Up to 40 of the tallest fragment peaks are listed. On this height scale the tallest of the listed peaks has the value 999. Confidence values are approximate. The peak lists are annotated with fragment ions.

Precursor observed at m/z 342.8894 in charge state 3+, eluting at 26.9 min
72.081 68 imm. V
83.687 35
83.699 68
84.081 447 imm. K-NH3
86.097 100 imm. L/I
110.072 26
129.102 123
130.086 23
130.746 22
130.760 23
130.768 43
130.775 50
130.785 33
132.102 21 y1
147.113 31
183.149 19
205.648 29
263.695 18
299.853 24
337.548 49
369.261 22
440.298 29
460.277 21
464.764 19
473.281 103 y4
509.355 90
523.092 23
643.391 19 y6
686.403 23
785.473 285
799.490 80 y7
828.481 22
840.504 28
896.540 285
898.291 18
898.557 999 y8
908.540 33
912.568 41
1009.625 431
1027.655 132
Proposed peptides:
1. KVRAVGQRL (99%)
Mods: none
Monoisotopic mass: 1025.6458 Da
Matched intensity: 46%
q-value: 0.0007
From protein: Microtubule-actin cross-linking factor 1, isoforms 1/2/3/4/5 (MACF1, Q9UPN3)
Position in protein: 4703-4711
Protein's organism: Homo sapiens
Observed mass: 1025.646 Da

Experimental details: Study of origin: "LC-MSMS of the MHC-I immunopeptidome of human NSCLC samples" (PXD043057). The sample under study is from Homo sapiens. Enzyme: none (no digestion step). Instrument: orbitrap.